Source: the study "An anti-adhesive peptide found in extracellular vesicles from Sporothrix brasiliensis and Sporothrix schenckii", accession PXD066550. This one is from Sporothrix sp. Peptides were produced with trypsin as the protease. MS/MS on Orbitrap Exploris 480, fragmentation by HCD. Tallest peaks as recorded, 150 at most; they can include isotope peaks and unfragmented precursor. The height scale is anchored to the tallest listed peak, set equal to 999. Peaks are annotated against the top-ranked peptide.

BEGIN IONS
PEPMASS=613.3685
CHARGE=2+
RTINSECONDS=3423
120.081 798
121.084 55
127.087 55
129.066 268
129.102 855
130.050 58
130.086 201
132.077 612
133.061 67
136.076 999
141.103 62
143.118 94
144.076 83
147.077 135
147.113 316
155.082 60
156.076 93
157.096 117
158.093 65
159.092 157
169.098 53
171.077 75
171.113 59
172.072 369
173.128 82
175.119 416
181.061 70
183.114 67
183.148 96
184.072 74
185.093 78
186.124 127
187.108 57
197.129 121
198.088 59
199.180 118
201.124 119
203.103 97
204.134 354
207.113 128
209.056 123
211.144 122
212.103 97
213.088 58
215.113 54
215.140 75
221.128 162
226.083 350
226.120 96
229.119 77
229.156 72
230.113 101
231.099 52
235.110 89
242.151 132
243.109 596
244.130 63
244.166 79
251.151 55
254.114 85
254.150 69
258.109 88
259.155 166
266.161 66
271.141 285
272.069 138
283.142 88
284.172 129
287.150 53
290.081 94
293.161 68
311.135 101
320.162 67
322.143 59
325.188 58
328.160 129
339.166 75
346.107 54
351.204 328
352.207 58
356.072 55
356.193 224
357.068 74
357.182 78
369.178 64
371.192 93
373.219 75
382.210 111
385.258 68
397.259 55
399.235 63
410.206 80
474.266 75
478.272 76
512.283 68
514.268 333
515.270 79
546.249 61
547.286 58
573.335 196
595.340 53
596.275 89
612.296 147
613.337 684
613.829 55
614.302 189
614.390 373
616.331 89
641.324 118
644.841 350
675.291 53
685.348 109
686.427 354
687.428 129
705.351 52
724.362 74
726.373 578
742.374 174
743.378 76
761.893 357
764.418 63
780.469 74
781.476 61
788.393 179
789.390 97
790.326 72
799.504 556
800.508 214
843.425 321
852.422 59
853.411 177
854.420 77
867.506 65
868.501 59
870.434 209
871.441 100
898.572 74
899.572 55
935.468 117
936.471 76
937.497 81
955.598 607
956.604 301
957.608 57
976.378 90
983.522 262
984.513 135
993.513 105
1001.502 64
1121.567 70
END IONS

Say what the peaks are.
y1 +R at 175.119; y3 +PT at 373.219; y4 +T at 474.266; y5 +V at 573.335; y6 +I at 686.427; y7 +I at 799.504; y8 +V at 898.572; y9 +G at 955.598; b2 +NG at 172.072; b3 +V at 271.141; b4 +G at 328.160; y1-NH3 at 158.093; y3-NH3 at 356.193; b3-NH3 at 254.114; b4-NH3 at 311.135; b5-NH3 at 410.206; a2 at 144.076; y6 iso1 at 687.428; y7 iso1 at 800.508; y8 iso1 at 899.572; y9 iso1 at 956.604; y9 iso2 at 957.608

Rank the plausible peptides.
{"NGVGVIIVTPTR": "confident"}

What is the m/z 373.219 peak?
Peak m/z 373.219 -> y3: the last 3 residues (PTR), charge 1+.

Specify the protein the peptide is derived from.
ATP-dependent RNA helicase (HAS1, A0ABP0B5S3, Sporothrix eucalyptigena), residues 199 to 210 (not unique: other genes encoding it, 1).

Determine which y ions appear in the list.
y1, y3, y4, y5, y6, y7, y8 and y9.

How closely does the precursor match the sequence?
The calculated m/z equals 613.3668; accordingly, the error equals +2.8 ppm.